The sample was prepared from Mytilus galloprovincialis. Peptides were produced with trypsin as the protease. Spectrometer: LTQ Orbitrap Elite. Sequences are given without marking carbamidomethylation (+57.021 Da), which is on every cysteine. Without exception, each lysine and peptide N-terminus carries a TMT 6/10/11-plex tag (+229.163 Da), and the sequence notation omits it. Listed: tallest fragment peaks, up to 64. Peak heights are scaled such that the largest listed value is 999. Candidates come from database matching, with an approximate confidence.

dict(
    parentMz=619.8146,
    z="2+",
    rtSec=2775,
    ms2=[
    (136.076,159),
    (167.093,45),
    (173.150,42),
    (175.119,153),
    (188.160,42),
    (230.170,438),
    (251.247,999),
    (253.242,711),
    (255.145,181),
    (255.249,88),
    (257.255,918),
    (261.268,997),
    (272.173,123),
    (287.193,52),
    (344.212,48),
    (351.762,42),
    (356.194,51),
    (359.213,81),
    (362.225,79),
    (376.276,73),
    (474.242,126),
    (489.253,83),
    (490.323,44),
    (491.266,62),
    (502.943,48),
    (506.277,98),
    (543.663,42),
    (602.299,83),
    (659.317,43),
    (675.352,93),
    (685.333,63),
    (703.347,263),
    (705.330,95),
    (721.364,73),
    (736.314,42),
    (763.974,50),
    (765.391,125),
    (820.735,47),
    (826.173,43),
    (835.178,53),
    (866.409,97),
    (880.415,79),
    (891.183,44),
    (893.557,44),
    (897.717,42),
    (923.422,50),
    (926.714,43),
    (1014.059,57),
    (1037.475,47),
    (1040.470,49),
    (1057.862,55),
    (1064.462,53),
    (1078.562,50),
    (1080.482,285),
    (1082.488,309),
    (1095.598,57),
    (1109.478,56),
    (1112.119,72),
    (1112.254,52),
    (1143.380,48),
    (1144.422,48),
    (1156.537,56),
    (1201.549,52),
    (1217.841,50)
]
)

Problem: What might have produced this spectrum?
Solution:
1) EDQTYTPR (confidence 0.99)

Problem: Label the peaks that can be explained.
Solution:
175.119 y1
272.173 y2
765.391 y6
880.415 y7
359.213 b1
474.242 b2
602.299 b3
703.347 b4
866.409 b5
255.145 y2-NH3
356.194 y3-NH3
685.333 b4-H2O
675.352 a4
136.076 imm Y
230.170 tag ion